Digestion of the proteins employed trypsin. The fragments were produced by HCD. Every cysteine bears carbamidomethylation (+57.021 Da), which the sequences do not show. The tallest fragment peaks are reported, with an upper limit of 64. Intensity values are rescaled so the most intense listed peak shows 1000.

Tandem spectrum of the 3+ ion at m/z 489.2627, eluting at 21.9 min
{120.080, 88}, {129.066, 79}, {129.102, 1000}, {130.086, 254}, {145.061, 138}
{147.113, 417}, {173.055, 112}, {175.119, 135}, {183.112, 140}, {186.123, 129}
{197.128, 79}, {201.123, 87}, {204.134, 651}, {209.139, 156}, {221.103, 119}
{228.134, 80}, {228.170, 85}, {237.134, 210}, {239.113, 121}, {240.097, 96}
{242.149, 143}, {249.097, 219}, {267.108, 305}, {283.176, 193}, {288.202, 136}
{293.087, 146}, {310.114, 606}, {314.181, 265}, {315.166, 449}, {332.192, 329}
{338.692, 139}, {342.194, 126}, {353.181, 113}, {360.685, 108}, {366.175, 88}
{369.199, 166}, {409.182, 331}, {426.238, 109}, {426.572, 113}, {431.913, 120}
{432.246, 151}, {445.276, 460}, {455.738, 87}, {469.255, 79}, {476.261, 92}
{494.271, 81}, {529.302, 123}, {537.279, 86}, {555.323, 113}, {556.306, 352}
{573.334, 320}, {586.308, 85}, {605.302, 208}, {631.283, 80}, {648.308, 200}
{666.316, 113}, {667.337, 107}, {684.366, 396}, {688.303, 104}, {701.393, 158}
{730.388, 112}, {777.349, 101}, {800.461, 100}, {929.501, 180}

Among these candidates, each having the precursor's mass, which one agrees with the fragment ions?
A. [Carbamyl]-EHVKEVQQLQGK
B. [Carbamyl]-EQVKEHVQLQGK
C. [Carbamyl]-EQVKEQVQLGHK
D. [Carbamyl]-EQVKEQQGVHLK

The answer is A. Matches among the b and y ions: 14 for A, 6 for B, 2 for C and 2 for D.

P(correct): 99%
Annotated peaks:
ion	m/z
y1-H2O	129.10
y1-NH3	130.09
a1	145.06
y1	147.11
b1	173.06
y2-H2O	186.12
y2	204.13
internal HV-CO	209.14
internal VQ	228.13
internal VK	228.17
internal HV	237.13
internal QL	242.15
b2	310.11
y3-H2O	314.18
y3-NH3	315.17
y3	332.19
b3	409.18
y11+++	431.91
y11+++ 13C	432.25
y4	445.28
internal HVKE	494.27
y9++	529.30
b4	537.28
y5-NH3	556.31
y5	573.33
b5-H2O	648.31
b5	666.32
y6-NH3	684.37
y6	701.39
y7	800.46
y8	929.50